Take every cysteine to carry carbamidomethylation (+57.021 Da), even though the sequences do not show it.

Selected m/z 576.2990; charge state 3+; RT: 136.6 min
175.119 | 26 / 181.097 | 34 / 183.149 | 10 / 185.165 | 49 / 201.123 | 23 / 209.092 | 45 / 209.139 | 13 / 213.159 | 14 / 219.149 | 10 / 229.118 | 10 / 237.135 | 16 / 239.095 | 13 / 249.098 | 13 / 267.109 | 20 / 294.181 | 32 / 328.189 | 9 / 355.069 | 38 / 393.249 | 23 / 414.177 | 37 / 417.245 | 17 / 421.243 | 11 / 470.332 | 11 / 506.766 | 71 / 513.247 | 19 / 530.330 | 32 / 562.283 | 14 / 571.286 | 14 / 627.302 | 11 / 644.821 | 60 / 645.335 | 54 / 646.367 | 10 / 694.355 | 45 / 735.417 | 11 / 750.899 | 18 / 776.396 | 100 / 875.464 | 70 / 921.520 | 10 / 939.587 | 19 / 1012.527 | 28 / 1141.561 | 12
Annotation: 175.119 -> y1 +R | 417.245 -> y3 +IE | 530.330 -> y4 +I | 776.396 -> y6 +MD | 875.464 -> y7 +V | 1012.527 -> y8 +H | 506.766 -> y8++ | 1141.561 -> y9 +E | 571.286 -> y9++ | 644.821 -> y10++ +F | 694.355 -> y11++ +V | 750.899 -> y12++ +I | 562.283 -> y9-H2O++ | 209.092 -> b2-H2O | 421.243 -> b4-H2O | 185.165 -> int. IV-CO | 201.123 -> int. DI-CO | 209.139 -> int. HV-CO | 213.159 -> int. IV | 229.118 -> int. DI | 237.135 -> int. HV | 249.098 -> int. EH-H2O | 267.109 -> int. EH | 414.177 -> int. FEH | 513.247 -> int. VFEH
Possible identities: {"EPIVFEHVMDIIER": 0.99}
PTMs: none
Precursor error: -0.5 ppm
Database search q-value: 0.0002
Source protein: Carbamoyl phosphate synthase large chain, C-terminal section (carB2, O67233)
Location: 62-75
Organism: Aquifex aeolicus
Observed mass: 1725.875 Da
Termini: one end was not made by the enzyme
Residues the ladder does not order: E1-P2, M9-D10, I12-E13

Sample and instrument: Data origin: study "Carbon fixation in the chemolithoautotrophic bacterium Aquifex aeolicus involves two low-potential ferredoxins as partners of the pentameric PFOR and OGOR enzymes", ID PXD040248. Biological source: Aquifex aeolicus. Recorded for this sample: strain: VF5; material: cells; medium: SME mineral medium with thiosulfate under H2/CO2; time: late exponential phase; extract: total protein extract (5% SDS), S-Trap digestion. Protein digestion was performed with trypsin. Fragmentation by HCD; spectra measured on Q Exactive.